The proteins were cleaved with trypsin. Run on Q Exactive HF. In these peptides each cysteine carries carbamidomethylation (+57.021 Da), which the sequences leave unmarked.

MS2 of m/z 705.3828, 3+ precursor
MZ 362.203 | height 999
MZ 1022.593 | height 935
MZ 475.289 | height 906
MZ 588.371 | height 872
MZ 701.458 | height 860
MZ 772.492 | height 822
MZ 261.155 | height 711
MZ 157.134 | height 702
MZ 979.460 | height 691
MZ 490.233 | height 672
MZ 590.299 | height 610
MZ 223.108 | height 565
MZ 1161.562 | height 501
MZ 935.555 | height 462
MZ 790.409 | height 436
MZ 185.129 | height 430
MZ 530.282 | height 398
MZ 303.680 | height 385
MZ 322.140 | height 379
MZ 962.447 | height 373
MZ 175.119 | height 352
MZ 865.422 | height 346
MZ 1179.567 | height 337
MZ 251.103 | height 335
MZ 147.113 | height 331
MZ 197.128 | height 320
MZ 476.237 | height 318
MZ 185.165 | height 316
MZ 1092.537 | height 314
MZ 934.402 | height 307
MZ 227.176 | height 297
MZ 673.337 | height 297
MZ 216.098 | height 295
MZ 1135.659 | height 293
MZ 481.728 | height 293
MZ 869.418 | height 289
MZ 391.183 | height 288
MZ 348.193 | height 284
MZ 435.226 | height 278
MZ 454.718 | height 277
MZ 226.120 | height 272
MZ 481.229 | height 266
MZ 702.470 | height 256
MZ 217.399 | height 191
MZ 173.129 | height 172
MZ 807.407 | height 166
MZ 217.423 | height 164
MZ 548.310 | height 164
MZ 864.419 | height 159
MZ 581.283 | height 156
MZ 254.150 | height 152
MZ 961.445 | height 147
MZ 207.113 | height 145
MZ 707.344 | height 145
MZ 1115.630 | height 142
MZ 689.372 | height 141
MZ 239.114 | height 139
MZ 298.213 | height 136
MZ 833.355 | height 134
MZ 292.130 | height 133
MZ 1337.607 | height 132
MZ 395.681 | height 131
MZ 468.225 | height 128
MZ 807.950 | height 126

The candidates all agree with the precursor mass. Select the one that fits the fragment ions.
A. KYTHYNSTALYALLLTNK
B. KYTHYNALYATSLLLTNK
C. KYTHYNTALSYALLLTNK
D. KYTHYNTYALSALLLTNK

Pick C, KYTHYNTALSYALLLTNK.

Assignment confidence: 0.99
Explained peaks: y1+ 147.113; y2+ 261.155; y3+ 362.203; y4+ 475.289; y5+ 588.371; y6+ 701.458; y7+ 772.492; y8+ 935.555; y9+ 1022.593; y10+ 1135.659; b4+ 530.282; b7++ 454.718; b8+ 979.460; b8++ 490.233; b9+ 1092.537; b10+ 1179.567; b10++ 590.299; b12++ 707.344; b6-NH3++ 395.681; b8-H2O+ 961.445; b8-NH3+ 962.447; b8-H2O++ 481.229; b8-NH3++ 481.728; b10-H2O+ 1161.562; b10-H2O++ 581.283; internal AL-CO 157.134; internal AL 185.129; internal NT 216.098; internal SY-CO 223.108; internal LL 227.176; internal TH 239.114; internal SY 251.103; internal ALL 298.213; internal SYA 322.140; internal YAL 348.193; internal ALSY 435.226